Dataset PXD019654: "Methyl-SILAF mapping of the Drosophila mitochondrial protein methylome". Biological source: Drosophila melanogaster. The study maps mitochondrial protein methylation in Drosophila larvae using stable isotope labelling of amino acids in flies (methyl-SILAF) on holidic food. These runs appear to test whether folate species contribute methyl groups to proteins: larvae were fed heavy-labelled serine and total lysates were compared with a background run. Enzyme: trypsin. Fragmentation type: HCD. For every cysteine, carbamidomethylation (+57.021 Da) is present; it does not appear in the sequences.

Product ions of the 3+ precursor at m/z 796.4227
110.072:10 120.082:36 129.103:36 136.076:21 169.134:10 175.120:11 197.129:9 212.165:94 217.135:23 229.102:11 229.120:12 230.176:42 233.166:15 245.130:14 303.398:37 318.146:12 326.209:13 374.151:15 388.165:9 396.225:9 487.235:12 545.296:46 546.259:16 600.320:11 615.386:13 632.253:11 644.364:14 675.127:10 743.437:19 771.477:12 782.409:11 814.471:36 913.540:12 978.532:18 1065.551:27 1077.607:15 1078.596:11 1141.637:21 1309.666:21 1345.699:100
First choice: VNCILPGYIDTPMVAVVPDSVK, 0.90
Modified residues: only the fixed ones
Molecular formula: C107H175N25O32S2
Calculated mass: 2386.2276 Da
Matched intensity: 32%
Residues the ladder does not order: V1-C3, P6-T11, P12-M13, P18-K22
Assignments:
mz,ion
129.103,y1-H2O
136.076,imm Y
318.146,internal PGY
374.151,b3
388.165,internal NCI
487.235,b4
545.296,y5
546.259,internal PGYID
600.320,b5
644.364,y6
743.437,y7
814.471,y8
913.540,y9
1141.637,y11